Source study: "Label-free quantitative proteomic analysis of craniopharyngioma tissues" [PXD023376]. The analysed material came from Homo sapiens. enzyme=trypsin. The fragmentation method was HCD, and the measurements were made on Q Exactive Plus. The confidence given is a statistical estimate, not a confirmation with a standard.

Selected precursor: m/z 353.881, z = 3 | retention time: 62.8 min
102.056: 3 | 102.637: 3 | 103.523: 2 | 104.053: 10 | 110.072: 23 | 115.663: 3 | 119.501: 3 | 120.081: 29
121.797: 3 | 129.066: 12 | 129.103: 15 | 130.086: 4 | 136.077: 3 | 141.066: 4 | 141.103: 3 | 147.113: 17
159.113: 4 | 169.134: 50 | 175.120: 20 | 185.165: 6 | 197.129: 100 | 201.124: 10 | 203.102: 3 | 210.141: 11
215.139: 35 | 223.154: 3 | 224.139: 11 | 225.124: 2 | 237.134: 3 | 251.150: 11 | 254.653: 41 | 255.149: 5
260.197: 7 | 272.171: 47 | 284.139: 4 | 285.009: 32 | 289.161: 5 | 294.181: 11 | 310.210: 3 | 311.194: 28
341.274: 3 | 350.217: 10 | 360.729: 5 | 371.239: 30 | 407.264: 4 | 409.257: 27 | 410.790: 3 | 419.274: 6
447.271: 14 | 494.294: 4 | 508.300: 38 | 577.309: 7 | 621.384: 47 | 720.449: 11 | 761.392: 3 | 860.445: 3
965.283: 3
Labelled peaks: {"y1": 175.120, "y2": 272.171, "y3": 371.239, "y4": 508.300, "y4^2+": 254.653, "y5": 621.384, "y5^2+": 311.194, "y6": 720.449, "y6^2+": 360.729, "y7^2+": 409.257, "y2-17": 255.149, "b2-18": 225.124, "a1": 102.056, "a2": 215.139, "internal-PV-28": 169.134, "internal-PV": 197.129, "internal-LH-28": 223.154, "internal-HV": 237.134, "internal-LH": 251.150, "internal-LPV": 310.210, "internal-VLH": 350.217, "internal-PVLH": 447.271, "Imm-H": 110.072}
Top hit: ELPVLHVPR (very strong, 99%)
Molecular formula: C49H82N14O12
Explained intensity: 69%
Cleavages seen: 7 of 8
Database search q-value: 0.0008
Protein: Apolipoprotein B-100 (APOB, P04114)
Location: 3303-3311
Protein's organism: Homo sapiens
Precursor neutral mass: 1058.621 Da
Termini: one end was not made by the enzyme